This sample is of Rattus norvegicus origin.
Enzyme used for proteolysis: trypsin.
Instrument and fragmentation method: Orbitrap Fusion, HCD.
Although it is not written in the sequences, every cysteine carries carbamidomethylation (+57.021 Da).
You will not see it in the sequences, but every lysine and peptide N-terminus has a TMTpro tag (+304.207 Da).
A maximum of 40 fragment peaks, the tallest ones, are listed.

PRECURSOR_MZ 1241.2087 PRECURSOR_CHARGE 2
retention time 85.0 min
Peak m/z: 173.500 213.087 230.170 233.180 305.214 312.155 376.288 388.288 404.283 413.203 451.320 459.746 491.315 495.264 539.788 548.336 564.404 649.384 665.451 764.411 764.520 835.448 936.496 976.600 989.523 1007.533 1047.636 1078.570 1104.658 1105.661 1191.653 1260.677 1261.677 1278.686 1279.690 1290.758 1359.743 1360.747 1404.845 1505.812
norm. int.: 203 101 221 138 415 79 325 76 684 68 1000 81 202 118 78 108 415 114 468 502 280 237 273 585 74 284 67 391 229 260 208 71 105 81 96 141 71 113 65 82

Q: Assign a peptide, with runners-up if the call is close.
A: VSGTDATAALSVGAPDVTLK
Match probability: 0.99
Other possibilities: -

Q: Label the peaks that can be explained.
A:
451.320 → y1
404.283 → b1
976.600 → y6
764.411 → b5
665.451 → y3
305.214 → cleaved tag
564.404 → y2
1078.570 → b9
376.288 → a1
1007.533 → b8
764.520 → y4
936.496 → b7
1105.661 → y8 iso1
835.448 → b6
1104.658 → y8
1191.653 → b10
491.315 → b2
1290.758 → y10
649.384 → b4
1360.747 → b12-H2O iso1
548.336 → b3
1261.677 → b11-H2O iso1
213.087 → internal-PD
1279.690 → b11 iso1
1505.812 → b14
1278.686 → b11
312.155 → internal-PDV
989.523 → b8-H2O
1359.743 → b12-H2O
1260.677 → b11-H2O
413.203 → internal-PDVT
1047.636 → y7

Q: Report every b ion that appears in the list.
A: b1, b2, b3, b4, b5, b6, b7, b8, b9, b10, b11 and b14.

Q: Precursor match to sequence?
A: The theoretical value, m/z 1241.2064, yields a relative error of +1.8 ppm.

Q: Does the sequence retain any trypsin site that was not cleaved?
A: No missed cleavages.

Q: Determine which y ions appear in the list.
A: y1, y2, y3, y4, y6, y7, y8 and y10.